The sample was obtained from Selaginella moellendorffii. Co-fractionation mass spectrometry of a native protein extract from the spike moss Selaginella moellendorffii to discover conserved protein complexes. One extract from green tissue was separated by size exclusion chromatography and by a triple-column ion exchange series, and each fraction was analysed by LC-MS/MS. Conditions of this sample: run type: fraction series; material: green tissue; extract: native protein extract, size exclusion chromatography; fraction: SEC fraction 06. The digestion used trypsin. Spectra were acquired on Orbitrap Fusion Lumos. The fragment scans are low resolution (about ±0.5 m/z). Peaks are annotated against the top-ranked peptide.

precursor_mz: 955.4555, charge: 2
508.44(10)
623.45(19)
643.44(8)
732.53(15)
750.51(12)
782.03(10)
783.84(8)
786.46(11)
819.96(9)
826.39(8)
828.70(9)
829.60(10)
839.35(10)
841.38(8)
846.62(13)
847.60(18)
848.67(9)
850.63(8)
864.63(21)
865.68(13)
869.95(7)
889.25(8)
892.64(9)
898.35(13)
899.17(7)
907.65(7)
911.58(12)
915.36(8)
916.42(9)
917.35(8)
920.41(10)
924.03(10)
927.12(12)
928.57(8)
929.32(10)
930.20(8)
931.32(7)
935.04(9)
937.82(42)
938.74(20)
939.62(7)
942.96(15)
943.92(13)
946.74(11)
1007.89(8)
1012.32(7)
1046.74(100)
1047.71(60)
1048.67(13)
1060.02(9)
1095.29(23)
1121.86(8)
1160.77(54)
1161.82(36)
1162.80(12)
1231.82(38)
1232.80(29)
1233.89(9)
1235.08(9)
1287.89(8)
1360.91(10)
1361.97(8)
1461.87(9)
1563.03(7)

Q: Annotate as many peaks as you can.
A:
508.44 y4
623.45 y5
786.46 y6
1046.74 y8
1160.77 y9
1231.82 y10
1360.91 y11
1461.87 y12
1563.03 y13
782.03 y13 2+
750.51 b7
864.63 b8
1287.89 b11
732.53 b7-H2O
846.62 b8-H2O
847.60 b8-NH3
946.74 precursor-H2O 2+
848.67 b8-NH3 iso1
865.68 b8 iso1
1047.71 y8 iso1
1161.82 y9 iso1
1232.80 y10 iso1
1361.97 y11 iso1

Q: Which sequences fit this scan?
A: SFITTEANPYYDSFVR, probability 0.99